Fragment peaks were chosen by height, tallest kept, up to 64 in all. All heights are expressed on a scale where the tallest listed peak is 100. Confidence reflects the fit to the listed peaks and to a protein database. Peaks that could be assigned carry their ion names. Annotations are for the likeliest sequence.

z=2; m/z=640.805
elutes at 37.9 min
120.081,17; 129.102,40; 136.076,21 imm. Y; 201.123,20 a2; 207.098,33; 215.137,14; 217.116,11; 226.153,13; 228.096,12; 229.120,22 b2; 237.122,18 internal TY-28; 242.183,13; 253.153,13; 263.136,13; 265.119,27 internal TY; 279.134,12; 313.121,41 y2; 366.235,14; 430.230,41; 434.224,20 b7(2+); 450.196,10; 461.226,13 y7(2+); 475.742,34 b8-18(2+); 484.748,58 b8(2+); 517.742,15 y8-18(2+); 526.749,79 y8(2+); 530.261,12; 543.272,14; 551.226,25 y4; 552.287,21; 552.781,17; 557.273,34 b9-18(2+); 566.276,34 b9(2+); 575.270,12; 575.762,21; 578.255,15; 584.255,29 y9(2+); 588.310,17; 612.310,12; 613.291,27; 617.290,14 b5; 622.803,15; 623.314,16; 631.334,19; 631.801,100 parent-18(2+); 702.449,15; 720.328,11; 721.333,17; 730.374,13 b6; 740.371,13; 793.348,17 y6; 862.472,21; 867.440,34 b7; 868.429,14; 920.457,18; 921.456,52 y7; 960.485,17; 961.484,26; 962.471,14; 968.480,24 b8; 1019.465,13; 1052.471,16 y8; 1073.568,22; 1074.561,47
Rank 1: LDMKEIHTYM
Confidence in the match: 99%
Next best: none found
Modifications: none | Bonds covered: 9 of 9 | Order taken from the database: none

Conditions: Recorded for this sample: run type: standard. Fragmentation used: HCD. Material: synthetic peptides.